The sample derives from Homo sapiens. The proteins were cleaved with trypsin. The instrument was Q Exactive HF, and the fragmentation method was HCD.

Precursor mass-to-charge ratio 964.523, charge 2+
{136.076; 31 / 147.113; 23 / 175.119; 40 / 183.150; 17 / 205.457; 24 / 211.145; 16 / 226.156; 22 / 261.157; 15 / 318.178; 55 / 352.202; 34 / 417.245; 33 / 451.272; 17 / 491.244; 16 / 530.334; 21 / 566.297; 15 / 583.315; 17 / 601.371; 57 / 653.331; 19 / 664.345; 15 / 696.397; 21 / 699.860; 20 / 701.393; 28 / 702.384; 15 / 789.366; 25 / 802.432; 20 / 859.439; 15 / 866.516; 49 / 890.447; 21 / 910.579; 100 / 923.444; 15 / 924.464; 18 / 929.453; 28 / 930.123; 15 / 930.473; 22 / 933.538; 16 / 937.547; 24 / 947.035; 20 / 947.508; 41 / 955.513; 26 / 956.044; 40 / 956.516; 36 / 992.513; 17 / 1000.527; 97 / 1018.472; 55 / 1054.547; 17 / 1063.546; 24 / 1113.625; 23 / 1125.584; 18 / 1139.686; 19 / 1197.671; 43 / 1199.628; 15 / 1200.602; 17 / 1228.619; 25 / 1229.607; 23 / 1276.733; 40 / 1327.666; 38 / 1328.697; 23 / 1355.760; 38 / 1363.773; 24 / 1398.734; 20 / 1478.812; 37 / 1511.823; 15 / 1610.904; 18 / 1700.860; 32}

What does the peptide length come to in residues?
Number of residues: 18.

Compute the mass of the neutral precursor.
Computed: 1927.031 Da. Method: (m/z − 1.00728) × 2.

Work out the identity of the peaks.
147.113: y1 +K, 261.157: y2 +N, 318.178: y3 +G, 417.245: y4 +V, 530.334: y5 +L, 601.371: y6 +A, 910.579: y9 +PLV, 1139.686: y11 +TQ, 1355.760: y13 +SE, 1700.860: y16 +SEE, 789.366: b7, 1018.472: b9 +TQ, 1228.619: b11 +PL, 1327.666: b12 +V, 664.345: b12++, 1398.734: b13 +A, 699.860: b13++, 1511.823: b14 +L, 211.145: b2-NH3, 955.513: precursor-H2O++

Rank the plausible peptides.
KVSEESETQPLVALVGNK
Probability correct: 99%

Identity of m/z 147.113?
m/z 147.113, ion y1, the last residue (K), charge 1+.

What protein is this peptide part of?
Ras-related protein Rab-28 (RAB28, P51157), residues 113 to 130.

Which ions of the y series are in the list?
y1, y2, y3, y4, y5, y6, y9, y11, y13 and y16.